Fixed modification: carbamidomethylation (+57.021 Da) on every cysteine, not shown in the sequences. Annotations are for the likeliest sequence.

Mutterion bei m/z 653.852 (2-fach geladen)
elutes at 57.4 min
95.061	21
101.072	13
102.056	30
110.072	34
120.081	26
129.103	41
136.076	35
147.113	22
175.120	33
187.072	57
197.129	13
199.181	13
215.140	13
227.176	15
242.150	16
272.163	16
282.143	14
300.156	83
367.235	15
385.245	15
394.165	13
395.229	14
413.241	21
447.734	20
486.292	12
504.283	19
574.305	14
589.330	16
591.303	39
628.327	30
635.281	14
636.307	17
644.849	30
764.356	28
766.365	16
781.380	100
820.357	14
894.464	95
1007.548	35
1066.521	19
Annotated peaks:
101.072 imm Q
102.056 a1
129.103 y1-H2O
147.113 y1
187.072 b2
199.181 internal LL-CO
227.176 internal LL
272.163 a3
282.143 b3-H2O
300.156 b3
385.245 a4
395.229 b4-H2O
413.241 b4
447.734 y6²⁺
504.283 y7²⁺
589.330 y9²⁺
591.303 y4
644.849 prec-H2O²⁺
764.356 y5-NH3
781.380 y5
894.464 y6
1007.548 y7
Proposed sequence: EGLLLW[Trp->Kynurenin]CQRK
Estimated probability: 90%
Could also be: nothing close
Monoisotopic mass: 1305.6863 Da
Intensity explained: 67%
Bond coverage: 7 of 9
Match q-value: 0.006
Measured neutral mass: 1305.689 Da
Order not shown by the fragments: C7-R9

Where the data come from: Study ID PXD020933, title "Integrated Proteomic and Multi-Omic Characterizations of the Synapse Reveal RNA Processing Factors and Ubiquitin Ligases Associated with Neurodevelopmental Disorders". The study's record names Homo sapiens and Mus musculus. The sample: material: cortex; genotype: wild type; treatment: immunoprecipitation with anti-CUL3; time: adult; extract: immunoprecipitate. The protease here was trypsin. The instrument in this experiment was Q Exactive; ions were fragmented by HCD.